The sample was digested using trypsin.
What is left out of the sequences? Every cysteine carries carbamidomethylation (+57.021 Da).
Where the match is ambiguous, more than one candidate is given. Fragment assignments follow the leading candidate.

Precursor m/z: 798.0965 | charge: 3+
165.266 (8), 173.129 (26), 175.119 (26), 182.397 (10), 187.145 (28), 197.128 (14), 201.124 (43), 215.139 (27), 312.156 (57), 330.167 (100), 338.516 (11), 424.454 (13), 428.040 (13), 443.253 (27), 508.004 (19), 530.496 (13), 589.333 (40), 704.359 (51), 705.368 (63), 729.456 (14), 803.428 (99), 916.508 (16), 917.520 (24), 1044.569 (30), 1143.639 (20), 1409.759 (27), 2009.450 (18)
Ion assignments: 175.119 -> y(1) +R | 589.333 -> y(5) | 704.359 -> y(6) +D | 803.428 -> y(7) +V | 916.508 -> y(8) +L | 1044.569 -> y(9) +Q | 1143.639 -> y(10) +V | 705.368 -> y(12) 2+ +HE | 215.139 -> b(2) +LT | 330.167 -> b(3) +D | 443.253 -> b(4) +L | 197.128 -> b(2)-H2O | 312.156 -> b(3)-H2O | 187.145 -> a(2)
Match: LTDLIAQLDHEVQLVDETLAR
Match probability: 99%
Formula: C104H174N28O36; Theoretical neutral mass: 2391.2646 Da; Error: +1.3 ppm; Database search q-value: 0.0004; Measured neutral mass: 2391.268 Da; Order taken from the database: L1-T2, I5-D9, H10-E11, E17-A20